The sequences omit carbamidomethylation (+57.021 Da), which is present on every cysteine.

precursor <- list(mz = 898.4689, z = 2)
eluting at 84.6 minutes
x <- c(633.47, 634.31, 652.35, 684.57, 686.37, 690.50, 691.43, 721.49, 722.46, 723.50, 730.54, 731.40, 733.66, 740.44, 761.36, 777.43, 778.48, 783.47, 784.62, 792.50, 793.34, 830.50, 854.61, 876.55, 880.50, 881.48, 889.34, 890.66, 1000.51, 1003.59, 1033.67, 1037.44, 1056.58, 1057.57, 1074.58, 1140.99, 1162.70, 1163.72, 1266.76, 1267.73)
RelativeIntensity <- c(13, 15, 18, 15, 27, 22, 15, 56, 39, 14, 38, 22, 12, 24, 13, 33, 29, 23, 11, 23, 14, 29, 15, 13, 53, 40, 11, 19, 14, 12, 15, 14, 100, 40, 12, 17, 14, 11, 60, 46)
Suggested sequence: LSLDTPLPEPVEQAMR - 90%
Modifications: none | Theoretical neutral mass: 1794.9186 Da | Mass error: +2.6 ppm | Intensity explained: 35% | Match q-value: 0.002 | Organism: Myxococcus xanthus | Neutral mass: 1794.923 Da | Order not fixed by the main ion series: L1-D4, P6-L7, P8-E9, P10-V11, E12-R16
Assigned peaks:
y5: 634.31
y12²⁺: 684.57
b7: 740.44
y7: 830.50
y9: 1056.58
y9+i: 1057.57
b11: 1162.70
b11+i: 1163.72
y11: 1266.76
y11+i: 1267.73

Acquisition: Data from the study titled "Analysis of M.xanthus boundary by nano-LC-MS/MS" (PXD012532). Species of origin: Myxococcus xanthus DK 1622. Proteomics of Myxococcus xanthus colony boundaries formed between wild-type DK1622 and the incompatible immunity mutant ΔMXAN_0049 on agar plates. Cells from the boundary zone are compared with cells from non-boundary interaction zones (DK1622 against DK1622 and ΔMXAN_0049 against ΔMXAN_0049), with three biological replicates each. Sample details: strain: DK1622; material: colony cells from interaction zone; medium: CTT agar (1.5%); pairing: wild type with wild type (non-boundary); genotype: wild type. Protein cleavage by trypsin. Instrument and fragmentation method: LTQ Orbitrap Velos, CID. MS2 resolution: low (0.5 m/z tolerance).